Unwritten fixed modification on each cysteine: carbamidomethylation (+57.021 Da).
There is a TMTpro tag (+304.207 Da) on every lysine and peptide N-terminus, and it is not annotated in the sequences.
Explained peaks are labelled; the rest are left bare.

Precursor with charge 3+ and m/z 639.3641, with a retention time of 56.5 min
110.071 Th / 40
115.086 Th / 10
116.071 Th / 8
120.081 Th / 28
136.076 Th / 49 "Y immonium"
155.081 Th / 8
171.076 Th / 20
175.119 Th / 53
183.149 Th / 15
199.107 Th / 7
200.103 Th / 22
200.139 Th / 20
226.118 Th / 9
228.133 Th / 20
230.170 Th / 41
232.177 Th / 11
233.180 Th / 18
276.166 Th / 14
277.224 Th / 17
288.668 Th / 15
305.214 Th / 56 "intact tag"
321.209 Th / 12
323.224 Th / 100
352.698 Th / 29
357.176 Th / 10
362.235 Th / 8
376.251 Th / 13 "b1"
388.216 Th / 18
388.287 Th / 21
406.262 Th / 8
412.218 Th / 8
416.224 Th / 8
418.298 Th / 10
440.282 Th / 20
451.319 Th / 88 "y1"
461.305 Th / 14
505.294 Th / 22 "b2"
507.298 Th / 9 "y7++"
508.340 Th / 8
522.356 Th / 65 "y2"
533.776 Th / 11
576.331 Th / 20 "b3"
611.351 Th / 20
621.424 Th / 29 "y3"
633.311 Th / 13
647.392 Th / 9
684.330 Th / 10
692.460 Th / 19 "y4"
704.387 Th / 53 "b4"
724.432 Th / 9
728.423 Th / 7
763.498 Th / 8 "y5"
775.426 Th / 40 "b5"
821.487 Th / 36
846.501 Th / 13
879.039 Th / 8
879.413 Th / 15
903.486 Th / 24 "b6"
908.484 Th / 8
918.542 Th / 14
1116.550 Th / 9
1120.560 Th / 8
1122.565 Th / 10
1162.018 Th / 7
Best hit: AEAQAQYSAAVAK, probability 99%
Calculated mass: 1915.0660 Da
Precursor error: +2.3 ppm
Intensity explained: 37%
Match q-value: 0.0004
Protein's organism: Homo sapiens
Neutral mass: 1915.070 Da
Residues whose order the peaks leave open: Y7-S8

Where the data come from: Material from Homo sapiens was analysed. Digestion: trypsin. For these measurements the instrument was Orbitrap Exploris 480 and fragmentation was done by HCD.